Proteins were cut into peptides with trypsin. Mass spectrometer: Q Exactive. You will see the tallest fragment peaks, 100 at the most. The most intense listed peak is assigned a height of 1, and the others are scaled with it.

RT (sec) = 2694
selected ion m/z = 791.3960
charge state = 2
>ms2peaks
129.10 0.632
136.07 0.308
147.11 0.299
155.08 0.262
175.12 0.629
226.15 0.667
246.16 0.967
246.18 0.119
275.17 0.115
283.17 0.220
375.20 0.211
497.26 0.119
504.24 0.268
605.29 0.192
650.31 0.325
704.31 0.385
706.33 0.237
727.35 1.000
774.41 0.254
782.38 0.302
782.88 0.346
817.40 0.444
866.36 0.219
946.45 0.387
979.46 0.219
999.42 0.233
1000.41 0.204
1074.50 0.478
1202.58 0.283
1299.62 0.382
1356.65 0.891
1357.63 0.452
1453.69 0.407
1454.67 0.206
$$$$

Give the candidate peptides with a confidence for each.
KPGPGAQELAEEEAR
ID confidence: secure

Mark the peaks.
727.35 [y14++]; 246.16 [y2]; 1356.65 [y13]; 226.15 [b2]; 175.12 [y1]; 1074.50 [y9]; 817.40 [y7]; 1453.69 [y14]; 946.45 [y8]; 704.31 [y6]; 1299.62 [y12]; 782.88 [prec-NH3++]; 650.31 [y12++]; 782.38 [prec-H2O++]; 1202.58 [y11]; 504.24 [y4]; 155.08 [internal PG]; 283.17 [b3]; 375.20 [y3]